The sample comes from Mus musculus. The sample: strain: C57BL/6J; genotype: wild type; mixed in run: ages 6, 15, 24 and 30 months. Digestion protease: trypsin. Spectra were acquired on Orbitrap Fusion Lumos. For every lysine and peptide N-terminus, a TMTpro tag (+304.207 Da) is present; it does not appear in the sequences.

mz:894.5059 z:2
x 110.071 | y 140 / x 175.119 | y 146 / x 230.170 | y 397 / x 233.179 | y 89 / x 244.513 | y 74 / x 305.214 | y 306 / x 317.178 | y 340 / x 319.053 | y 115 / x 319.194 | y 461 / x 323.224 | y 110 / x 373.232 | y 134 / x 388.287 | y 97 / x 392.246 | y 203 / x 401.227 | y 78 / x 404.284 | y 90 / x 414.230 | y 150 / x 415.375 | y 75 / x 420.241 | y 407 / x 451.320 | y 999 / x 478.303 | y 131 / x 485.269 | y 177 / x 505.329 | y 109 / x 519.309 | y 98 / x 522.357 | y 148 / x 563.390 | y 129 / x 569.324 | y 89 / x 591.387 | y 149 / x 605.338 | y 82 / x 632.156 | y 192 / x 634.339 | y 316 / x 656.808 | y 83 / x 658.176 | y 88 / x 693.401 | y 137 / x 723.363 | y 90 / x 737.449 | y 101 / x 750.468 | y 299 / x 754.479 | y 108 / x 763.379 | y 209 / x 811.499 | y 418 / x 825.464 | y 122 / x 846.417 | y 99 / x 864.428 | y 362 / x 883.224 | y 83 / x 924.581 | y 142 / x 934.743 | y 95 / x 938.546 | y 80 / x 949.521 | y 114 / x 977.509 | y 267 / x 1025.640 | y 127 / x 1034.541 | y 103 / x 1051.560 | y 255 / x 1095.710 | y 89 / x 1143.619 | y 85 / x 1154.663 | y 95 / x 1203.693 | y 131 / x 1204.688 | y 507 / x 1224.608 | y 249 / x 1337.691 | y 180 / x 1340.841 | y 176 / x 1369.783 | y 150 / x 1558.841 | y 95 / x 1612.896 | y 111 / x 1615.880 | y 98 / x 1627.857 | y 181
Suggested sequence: DVDETIGW(kyn)IK (fairly high, 90%)
Elemental formula: C68[13C]14H132N14[15N]4O25
Calculated mass: 1786.9962 Da
Matched intensity: 43%
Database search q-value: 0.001
Protein: Spectrin alpha chain, non-erythrocytic 1 (Sptan1, P16546)
Location: 263-272
Taxon: Mus musculus
Precursor neutral mass: 1786.997 Da
Order not shown by the fragments: none
Matched peaks: 451.320 = y1+, 811.499 = y4+, 420.241 = b1+, 864.428 = b5+, 634.339 = b3+, 305.214 = tag ion, 977.509 = b6+, 1224.608 = b8+, 763.379 = b4+, 392.246 = a1+, 1337.691 = b9+, 924.581 = y5+, 1025.640 = y6+, 949.521 = a6+, 754.479 = y3+, 1034.541 = b7+, 737.449 = y3-NH3+, 846.417 = b5-H2O+, 519.309 = b2+, 1154.663 = y7+, 569.324 = y7-NH3++